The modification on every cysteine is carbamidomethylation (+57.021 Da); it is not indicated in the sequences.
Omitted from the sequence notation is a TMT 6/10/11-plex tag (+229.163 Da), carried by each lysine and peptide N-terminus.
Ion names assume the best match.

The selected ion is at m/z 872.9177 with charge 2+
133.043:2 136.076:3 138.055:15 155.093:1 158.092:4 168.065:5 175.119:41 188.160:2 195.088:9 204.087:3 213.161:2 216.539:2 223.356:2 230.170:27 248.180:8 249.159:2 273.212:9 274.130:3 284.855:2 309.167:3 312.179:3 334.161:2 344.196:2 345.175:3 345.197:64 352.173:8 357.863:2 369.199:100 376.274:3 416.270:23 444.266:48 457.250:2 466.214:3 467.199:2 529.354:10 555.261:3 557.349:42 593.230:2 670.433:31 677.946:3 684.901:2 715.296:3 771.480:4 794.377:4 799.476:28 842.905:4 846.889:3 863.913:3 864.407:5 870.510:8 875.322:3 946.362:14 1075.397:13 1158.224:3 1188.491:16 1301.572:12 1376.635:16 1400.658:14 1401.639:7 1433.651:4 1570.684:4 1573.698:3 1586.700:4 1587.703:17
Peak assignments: {"C(cam) immonium": 133.043, "y1-NH3+": 158.092, "y1+": 175.119, "int. GH": 195.088, "int. VL": 213.161, "cleaved tag": 230.170, "y2+": 312.179, "b1+": 345.197, "y3-NH3+": 352.173, "y3+": 369.199, "a2+": 416.270, "b2+": 444.266, "y4-H2O+": 466.214, "y4-NH3+": 467.199, "a3+": 529.354, "y5+": 555.261, "b3+": 557.349, "b4+": 670.433, "y6+": 715.296, "a5+": 771.480, "b5+": 799.476, "prec-H2O++": 863.913, "prec-NH3++": 864.407, "b6+": 870.510, "y7+": 875.322, "y8+": 946.362, "y9+": 1075.397, "y10+": 1188.491, "y11+": 1301.572, "b10+": 1376.635, "y12+": 1400.658, "b11+": 1433.651}
Top candidate: DVLLEACCADGHR (0.99)
Modifications: only the fixed ones
Formula: C68[13C]4H118N21[15N]O24S2
Monoisotopic mass: 1743.8235 Da
Backbone bonds with an ion: 11 of 12
Specificity: one end was not made by the enzyme
Stretches of unproven order: A9-D10

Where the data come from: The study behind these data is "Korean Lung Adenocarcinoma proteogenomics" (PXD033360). Sample origin: Homo sapiens. The proteins were cleaved with trypsin. Run on Q Exactive, fragmented with HCD.